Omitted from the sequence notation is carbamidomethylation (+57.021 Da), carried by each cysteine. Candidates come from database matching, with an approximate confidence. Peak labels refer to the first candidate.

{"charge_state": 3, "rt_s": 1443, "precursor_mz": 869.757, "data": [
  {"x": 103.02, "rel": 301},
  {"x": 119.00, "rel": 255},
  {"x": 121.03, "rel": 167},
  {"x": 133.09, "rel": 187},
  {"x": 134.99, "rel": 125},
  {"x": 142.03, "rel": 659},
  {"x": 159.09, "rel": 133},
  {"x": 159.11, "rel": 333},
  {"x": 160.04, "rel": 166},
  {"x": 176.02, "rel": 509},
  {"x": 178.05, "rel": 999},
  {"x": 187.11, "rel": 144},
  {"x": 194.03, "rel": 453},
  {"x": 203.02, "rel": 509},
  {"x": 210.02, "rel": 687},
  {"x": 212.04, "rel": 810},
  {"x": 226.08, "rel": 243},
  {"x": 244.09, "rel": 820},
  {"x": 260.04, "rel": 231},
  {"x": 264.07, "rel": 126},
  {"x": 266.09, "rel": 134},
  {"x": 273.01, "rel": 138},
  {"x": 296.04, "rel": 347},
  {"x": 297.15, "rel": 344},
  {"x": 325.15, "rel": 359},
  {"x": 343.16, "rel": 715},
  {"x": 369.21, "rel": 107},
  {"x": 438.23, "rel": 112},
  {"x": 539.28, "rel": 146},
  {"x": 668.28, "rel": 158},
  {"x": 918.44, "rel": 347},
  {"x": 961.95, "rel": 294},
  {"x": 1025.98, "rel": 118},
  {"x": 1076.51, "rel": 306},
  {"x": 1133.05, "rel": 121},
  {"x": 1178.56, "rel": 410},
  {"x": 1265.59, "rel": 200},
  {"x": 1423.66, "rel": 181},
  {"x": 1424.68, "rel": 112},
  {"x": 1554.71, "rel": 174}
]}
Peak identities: 668.28 y5; 1178.56 y10; 1265.59 y11 +S; 1423.66 y13 +SA; 1554.71 y14 +M; 918.44 y17(2+) +PAI; 961.95 y18(2+) +S; 1025.98 y19(2+) +Q; 1076.51 y20(2+) +T; 1133.05 y21(2+) +L; 244.09 b2 +EN; 343.16 b3 +V; 226.08 b2-H2O; 325.15 b3-H2O; 438.23 b4-H2O; 539.28 b5-H2O; 369.21 int(SPAI)
Proposed sequence: ENVLTQSPAIMSASPGEKVTMTCR - 0.90
Elemental formula: C107H183N31O38S3
Bonds covered: 11 of 23
Source protein: Immunoglobulin kappa variable 4-57-1 (Igkv4-57-1, A0A075B5M4)
Organism: Mus musculus
Neutral mass: 2606.249 Da
Cleavage: one end was not made by the enzyme
Order not fixed by the main ion series: E1-N2, P8-I10, S12-A13, P15-V19, T20-R24

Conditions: Organism: Mus musculus. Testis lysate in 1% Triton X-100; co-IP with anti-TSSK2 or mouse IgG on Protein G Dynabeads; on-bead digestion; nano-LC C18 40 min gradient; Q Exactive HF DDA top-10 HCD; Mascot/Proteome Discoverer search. The sample: strain: C57BL/6; material: testis lysate; treatment: control mouse IgG immunoprecipitation; extract: co-immunoprecipitation on Protein G beads. The proteins underwent trypsin digestion. Instrument: Q Exactive HF, HCD.